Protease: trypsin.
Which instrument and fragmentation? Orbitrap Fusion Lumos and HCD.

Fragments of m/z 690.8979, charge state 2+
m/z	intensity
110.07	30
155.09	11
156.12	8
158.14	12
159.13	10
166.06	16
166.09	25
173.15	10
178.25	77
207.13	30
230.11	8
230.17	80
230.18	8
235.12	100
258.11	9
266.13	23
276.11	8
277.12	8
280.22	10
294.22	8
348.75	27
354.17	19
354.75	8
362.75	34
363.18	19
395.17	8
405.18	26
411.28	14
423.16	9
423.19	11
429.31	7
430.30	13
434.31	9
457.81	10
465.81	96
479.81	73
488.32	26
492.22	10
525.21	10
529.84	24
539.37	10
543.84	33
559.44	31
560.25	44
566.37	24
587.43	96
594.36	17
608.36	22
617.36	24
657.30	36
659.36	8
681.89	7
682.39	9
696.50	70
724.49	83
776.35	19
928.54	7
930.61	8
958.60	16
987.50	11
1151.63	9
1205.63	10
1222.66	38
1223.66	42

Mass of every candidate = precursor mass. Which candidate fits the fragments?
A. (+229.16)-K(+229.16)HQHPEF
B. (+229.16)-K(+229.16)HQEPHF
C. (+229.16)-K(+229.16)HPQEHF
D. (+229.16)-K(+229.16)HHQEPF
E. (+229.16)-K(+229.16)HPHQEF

Candidate E, (+229.16)-K(+229.16)HPHQEF. Matching b and y ions: 6 for A, 5 for B, 6 for C, 5 for D and 10 for E.

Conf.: high
Ion assignments:
immonium H: 110.07
y1: 166.09
whole tag: 230.17
y2-18: 277.12
int. PHQ: 363.18
int. HQE: 395.17
y3-18: 405.18
y3: 423.19
b4(2+): 479.81
int. PHQE: 492.22
b5(2+): 543.84
a1: 559.44
y4: 560.25
b1: 587.43
b6(2+): 608.36
y5: 657.30
parent-18(2+): 681.89
parent-17(2+): 682.39
a2: 696.50
b2: 724.49
y6-18: 776.35
a4: 930.61
b4: 958.60